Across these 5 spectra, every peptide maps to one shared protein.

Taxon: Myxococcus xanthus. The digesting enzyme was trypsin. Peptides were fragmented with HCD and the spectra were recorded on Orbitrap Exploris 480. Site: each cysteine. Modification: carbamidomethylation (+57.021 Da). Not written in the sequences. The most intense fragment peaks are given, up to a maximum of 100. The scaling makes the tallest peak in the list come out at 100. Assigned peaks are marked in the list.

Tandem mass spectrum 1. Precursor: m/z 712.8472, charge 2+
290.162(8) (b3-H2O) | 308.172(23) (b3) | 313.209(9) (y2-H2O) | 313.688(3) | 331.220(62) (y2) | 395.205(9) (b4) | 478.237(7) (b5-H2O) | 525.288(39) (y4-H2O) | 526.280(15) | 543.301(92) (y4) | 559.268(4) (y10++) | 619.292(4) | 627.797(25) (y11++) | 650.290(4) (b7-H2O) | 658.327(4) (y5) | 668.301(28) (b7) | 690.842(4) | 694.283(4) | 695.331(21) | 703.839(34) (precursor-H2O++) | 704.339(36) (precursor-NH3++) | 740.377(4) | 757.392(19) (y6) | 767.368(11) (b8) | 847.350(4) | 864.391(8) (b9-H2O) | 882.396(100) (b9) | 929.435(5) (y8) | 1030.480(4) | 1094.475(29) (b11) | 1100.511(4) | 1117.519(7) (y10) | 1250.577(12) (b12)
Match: GLHSTGDVDPDRR
Confidence: high, 99%

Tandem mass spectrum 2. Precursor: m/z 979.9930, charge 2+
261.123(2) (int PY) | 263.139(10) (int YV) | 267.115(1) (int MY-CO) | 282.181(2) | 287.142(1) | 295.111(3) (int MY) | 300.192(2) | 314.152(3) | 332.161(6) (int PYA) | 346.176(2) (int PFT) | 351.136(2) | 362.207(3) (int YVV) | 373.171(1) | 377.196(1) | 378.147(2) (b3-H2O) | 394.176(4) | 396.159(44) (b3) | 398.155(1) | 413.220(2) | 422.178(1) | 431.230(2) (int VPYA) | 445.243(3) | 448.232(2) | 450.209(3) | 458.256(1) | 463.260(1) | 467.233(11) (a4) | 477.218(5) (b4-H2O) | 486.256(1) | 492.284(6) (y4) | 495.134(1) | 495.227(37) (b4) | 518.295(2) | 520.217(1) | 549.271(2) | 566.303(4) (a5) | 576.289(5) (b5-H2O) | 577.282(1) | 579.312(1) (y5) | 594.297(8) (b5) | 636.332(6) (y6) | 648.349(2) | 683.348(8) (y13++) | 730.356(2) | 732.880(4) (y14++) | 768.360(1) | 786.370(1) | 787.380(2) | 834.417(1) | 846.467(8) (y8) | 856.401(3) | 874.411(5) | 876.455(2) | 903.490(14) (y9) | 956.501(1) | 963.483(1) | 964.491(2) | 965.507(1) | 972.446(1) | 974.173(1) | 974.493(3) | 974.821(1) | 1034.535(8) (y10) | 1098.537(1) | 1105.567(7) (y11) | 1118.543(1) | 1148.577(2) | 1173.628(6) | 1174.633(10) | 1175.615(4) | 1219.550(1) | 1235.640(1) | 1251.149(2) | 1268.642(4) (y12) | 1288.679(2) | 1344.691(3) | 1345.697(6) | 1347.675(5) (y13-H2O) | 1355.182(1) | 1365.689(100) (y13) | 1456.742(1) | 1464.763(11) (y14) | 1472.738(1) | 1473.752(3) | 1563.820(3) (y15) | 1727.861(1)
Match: TMYVVPYAMGPIGSPFTK
Confidence: high, 99%

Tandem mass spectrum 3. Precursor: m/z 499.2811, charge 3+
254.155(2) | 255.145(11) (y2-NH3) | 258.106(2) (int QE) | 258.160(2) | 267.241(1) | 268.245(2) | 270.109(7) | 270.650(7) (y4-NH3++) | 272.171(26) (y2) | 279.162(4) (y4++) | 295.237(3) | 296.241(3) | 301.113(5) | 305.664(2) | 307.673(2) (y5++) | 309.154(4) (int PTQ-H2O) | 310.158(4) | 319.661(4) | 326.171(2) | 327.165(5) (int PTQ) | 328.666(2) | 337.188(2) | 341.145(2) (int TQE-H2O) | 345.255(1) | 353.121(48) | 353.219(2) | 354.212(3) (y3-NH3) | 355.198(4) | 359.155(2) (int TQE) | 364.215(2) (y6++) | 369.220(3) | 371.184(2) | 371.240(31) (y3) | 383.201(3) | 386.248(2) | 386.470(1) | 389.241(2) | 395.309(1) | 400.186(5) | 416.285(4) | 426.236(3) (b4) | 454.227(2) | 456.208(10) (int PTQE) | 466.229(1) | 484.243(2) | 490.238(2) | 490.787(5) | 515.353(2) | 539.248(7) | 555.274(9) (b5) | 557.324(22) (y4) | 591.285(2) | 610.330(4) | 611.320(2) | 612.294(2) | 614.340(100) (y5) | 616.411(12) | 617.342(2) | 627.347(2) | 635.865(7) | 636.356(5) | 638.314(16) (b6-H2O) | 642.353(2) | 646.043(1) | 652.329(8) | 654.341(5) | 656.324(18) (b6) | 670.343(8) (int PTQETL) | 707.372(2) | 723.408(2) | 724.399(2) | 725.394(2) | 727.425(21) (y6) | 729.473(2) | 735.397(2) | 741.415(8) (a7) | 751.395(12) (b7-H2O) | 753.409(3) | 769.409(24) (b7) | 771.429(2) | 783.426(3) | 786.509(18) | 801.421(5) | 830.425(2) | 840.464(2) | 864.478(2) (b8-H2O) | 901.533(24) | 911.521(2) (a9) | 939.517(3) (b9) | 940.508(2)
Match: VPTQETLLGWVPR
Confidence: high, 99%

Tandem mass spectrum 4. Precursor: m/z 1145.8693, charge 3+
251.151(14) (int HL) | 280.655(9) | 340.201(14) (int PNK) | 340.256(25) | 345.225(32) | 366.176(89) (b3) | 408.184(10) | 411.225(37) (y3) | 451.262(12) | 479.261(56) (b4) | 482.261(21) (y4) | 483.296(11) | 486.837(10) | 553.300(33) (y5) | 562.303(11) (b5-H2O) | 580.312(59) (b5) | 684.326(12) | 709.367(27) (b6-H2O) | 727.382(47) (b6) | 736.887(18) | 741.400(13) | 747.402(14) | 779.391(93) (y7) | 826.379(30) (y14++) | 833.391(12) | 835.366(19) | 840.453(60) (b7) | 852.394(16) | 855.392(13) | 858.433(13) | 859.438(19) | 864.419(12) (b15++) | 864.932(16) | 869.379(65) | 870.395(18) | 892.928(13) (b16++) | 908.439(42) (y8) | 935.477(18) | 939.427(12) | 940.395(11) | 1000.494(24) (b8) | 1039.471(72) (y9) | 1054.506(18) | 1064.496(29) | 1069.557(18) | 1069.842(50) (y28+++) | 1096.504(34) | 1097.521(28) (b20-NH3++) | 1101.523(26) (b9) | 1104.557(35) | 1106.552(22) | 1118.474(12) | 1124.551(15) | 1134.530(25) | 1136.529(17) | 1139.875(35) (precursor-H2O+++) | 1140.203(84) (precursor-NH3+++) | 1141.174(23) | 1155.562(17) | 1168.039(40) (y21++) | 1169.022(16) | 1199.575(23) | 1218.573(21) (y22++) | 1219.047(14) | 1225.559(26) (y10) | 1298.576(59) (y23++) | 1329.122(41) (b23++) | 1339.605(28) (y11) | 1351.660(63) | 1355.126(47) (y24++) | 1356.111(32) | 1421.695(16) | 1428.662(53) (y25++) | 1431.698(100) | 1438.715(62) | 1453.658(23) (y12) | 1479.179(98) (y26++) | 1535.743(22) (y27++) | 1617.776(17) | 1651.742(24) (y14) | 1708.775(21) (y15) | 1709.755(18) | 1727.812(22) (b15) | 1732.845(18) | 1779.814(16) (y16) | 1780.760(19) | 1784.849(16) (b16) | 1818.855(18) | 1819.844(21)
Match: VEHLTFICTPNKTDAGPTNNWMEPEAAYTK
Confidence: high, 99%

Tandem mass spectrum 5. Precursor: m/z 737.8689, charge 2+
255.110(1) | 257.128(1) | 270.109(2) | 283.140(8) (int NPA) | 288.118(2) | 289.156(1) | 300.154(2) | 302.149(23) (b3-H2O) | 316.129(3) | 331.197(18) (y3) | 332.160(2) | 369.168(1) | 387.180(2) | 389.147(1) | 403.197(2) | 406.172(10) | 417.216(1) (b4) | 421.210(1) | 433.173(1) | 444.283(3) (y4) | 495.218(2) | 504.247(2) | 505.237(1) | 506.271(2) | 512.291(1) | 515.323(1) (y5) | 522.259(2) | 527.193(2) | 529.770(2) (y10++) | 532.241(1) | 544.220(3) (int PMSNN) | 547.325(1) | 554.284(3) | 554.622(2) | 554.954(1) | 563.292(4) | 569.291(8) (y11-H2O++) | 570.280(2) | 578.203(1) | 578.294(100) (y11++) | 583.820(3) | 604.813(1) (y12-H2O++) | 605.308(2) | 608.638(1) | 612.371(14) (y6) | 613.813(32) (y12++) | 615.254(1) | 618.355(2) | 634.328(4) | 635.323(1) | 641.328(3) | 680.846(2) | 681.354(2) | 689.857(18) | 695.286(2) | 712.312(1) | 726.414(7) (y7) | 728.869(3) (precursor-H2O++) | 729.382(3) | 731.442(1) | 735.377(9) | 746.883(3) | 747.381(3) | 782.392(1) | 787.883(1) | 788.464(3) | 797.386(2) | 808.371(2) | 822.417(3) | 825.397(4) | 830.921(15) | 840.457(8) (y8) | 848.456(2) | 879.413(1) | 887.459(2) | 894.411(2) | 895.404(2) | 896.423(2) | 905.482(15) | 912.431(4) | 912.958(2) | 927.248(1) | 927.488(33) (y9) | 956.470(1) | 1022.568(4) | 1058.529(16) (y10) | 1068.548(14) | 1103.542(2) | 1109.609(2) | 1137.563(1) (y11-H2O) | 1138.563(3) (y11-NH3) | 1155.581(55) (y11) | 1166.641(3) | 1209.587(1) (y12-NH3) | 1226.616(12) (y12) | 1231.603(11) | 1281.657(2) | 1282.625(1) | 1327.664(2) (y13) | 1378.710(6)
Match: FTAPMSNNPALSPK
Confidence: high, 99%

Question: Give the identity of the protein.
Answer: Phosphoenolpyruvate carboxykinase [GTP] (pckG, A0AAE6KWQ7).

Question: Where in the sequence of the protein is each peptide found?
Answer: VEHLTFICTPNKTDAGPTNNWMEPEAAYTK (83-112), TMYVVPYAMGPIGSPFTK (125-142), GLHSTGDVDPDRR (180-192), FTAPMSNNPALSPK (381-394), VPTQETLLGWVPR (522-534).

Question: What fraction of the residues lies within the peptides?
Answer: A total of 88 of 597 residues (15%).